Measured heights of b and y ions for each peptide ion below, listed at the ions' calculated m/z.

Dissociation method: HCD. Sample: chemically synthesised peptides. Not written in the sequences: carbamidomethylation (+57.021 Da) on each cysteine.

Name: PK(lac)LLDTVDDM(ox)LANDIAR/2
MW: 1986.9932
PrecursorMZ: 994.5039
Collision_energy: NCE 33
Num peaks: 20
175.119 15 y1+
246.156 4 y2+
298.176 100 b2+
359.240 15 y3+
411.260 60 b3+
474.267 3 y4+
524.344 10 b4+
588.310 7 y5+
639.371 14 b5+
659.347 6 y6+
740.419 3 b6+
919.467 6 y8+
1034.494 4 y9+
1149.521 14 y10+
1248.589 8 y11+
1349.637 10 y12+
1464.663 14 y13+
1514.741 18 b13+
1577.748 11 y14+
1690.832 9 y15+

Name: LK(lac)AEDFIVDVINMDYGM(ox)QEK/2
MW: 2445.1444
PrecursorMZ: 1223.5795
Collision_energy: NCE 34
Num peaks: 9
147.113 65 y1+
314.207 100 b2+
385.245 60 b3+
608.271 42 y5+
771.334 34 y6+
776.383 38 b6+
886.361 28 y7+
1017.402 46 y8+
1244.529 40 y10+

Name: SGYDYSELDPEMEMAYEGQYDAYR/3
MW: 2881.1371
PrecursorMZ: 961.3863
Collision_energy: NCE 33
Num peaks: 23
145.061 4 b2+
175.119 23 y1+
308.124 4 b3+
338.182 12 y2+
409.219 38 y3+
423.151 15 b4+
524.246 17 y4+
586.214 10 b5+
673.246 4 b6+
687.310 23 y5+
802.289 6 b7+
815.368 9 y6+
872.390 100 y7+
915.373 6 b8+
984.393 5 y16++
1001.432 57 y8+
1030.400 20 b9+
1164.496 63 y9+
1235.533 40 y10+
1256.495 19 b11+
1366.573 16 y11+
1495.616 8 y12+
1516.578 9 b13+

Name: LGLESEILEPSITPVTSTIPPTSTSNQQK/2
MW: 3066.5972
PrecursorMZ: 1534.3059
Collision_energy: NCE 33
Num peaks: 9
284.197 3 b3+
413.239 7 b4+
604.305 4 y5+
629.314 11 b6+
742.398 12 b7+
792.385 4 y7+
984.525 4 b9+
1087.538 100 y10+
1685.870 3 y16+

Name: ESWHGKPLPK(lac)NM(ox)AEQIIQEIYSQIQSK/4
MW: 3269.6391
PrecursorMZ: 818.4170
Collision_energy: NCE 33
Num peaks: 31
147.113 29 y1+
181.605 15 y3++
217.082 4 b2+
234.145 26 y2+
362.203 20 y3+
475.287 24 y4+
498.578 9 b12+++
522.257 6 b13+++
540.220 9 b4+
565.272 10 b14+++
597.242 6 b5+
603.346 8 y5+
607.958 5 b15+++
690.378 50 y6+
725.337 7 b6+
747.364 15 b12++
769.048 6 b19+++
782.882 31 b13++
847.404 40 b14++
853.441 80 y7+
911.433 100 b15++
935.473 18 b8+
966.525 34 y8+
967.975 64 b16++
1024.517 13 b17++
1088.546 6 b18++
1095.568 35 y9+
1153.068 11 b19++
1223.627 31 y10+
1336.711 6 y11+
1346.685 5 b11+

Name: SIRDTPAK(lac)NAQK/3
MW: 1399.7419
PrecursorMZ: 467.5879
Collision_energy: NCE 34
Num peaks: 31
138.089 1 y2++
147.113 19 y1+
179.116 1 b3++
201.123 4 b2+
230.629 1 y4++
236.629 2 b4++
275.171 11 y2+
287.153 6 b5++
330.687 3 y5++
335.680 15 b6++
346.208 22 y3+
357.224 6 b3+
371.198 3 b7++
414.732 15 y7++
460.251 47 y4+
471.256 3 b8++
472.251 24 b4+
528.278 2 b9++
563.796 3 b10++
573.299 100 b5+
600.820 5 y10++
657.362 1 y11++
660.367 54 y5+
670.352 2 b6+
731.405 35 y6+
741.389 30 b7+
828.457 12 y7+
929.505 1 y8+
941.505 8 b8+
1055.548 2 b9+
1126.585 1 b10+

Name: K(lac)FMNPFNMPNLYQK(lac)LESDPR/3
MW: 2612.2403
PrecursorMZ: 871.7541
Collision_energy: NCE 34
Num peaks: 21
175.119 24 y1+
272.172 100 y2+
348.192 9 b2+
387.199 1 y3+
458.740 1 y7++
474.231 2 y4+
479.232 7 b3+
593.275 8 b4+
603.273 6 y5+
690.328 3 b5+
716.357 7 y6+
837.396 1 b6+
916.473 6 y7+
951.439 6 b7+
1044.532 10 y8+
1082.480 5 b8+
1207.595 9 y9+
1320.679 2 y10+
1406.660 1 b11+
1434.722 2 y11+
1531.775 5 y12+

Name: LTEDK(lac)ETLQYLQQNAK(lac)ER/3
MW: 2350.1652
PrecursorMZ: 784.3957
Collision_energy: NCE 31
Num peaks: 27
175.119 72 y1+
215.139 51 b2+
288.161 1 y4++
304.162 31 y2+
330.166 6 b5++
409.212 12 y6++
445.211 11 b7++
504.278 51 y3+
565.782 12 b9++
575.315 19 y4+
611.315 11 y9++
647.314 15 b10++
659.325 25 b5+
675.344 12 y10++
689.358 56 y5+
788.367 17 b6+
817.416 72 y6+
846.931 7 y13++
889.415 35 b7+
945.475 100 y7+
1002.499 11 b8+
1004.503 12 y15++
1058.559 34 y8+
1130.558 35 b9+
1221.622 26 y9+
1293.621 7 b10+
1349.681 1 y10+

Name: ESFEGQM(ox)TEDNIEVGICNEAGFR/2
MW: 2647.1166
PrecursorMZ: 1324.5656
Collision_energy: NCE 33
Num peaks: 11
175.119 52 y1+
217.082 12 b2+
322.187 21 y2+
364.150 13 b3+
379.209 49 y3+
450.246 100 y4+
579.289 24 y5+
678.273 13 b6+
693.331 54 y6+
825.308 15 b7+
1023.468 29 y9+

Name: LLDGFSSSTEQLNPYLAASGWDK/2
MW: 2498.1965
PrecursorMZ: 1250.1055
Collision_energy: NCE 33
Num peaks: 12
147.113 19 y1+
227.175 16 b2+
262.140 22 y2+
399.224 23 b4+
505.241 34 y4+
592.273 43 y5+
663.310 40 y6+
734.347 67 y7+
847.431 39 y8+
1107.547 100 y10+
1221.590 33 y11+
1591.775 76 y14+

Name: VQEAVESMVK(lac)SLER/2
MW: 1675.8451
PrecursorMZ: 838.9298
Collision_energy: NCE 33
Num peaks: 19
175.119 28 y1+
228.134 51 b2+
304.162 14 y2+
357.177 28 b3+
417.246 4 y3+
428.214 20 b4+
504.278 23 y4+
527.282 3 b5+
704.394 22 y5+
725.366 1 y12++
743.357 1 b7+
803.462 24 y6+
934.503 22 y7+
1021.535 63 y8+
1150.577 100 y9+
1249.646 56 y10+
1320.683 41 y11+
1373.698 1 b12+
1449.725 62 y12+

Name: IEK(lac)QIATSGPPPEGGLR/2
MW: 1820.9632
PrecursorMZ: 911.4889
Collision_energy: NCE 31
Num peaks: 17
175.119 41 y1+
243.134 11 b2+
288.203 30 y2+
345.224 11 y3+
402.246 6 y4+
443.250 70 b3+
472.258 6 b8++
571.309 47 b4+
684.393 38 b5+
690.367 10 y14++
725.394 30 y7+
739.380 3 b14++
822.447 100 y8+
879.468 47 y9+
943.509 5 b8+
966.500 27 y10+
1138.585 18 y12+

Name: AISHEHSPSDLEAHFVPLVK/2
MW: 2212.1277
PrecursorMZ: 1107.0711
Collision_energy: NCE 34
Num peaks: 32
147.113 8 y1+
246.181 29 y2+
359.265 5 y3+
409.219 15 b4+
456.318 100 y4+
531.236 2 b10++
538.262 28 b5+
555.386 11 y5+
652.299 9 b12++
675.321 21 b6+
687.818 10 b13++
702.455 7 y6+
756.347 30 b14++
762.353 27 b7+
829.882 22 b15++
839.514 4 y7+
879.416 21 b16++
910.551 6 y8+
946.438 2 b9+
971.495 2 y17++
1034.018 3 b19++
1061.465 13 b10+
1152.678 5 y10+
1174.549 6 b11+
1303.591 16 b12+
1374.628 28 b13+
1451.789 15 y13+
1511.687 9 b14+
1538.821 8 y14+
1658.756 13 b15+
1675.880 8 y15+
1757.824 13 b16+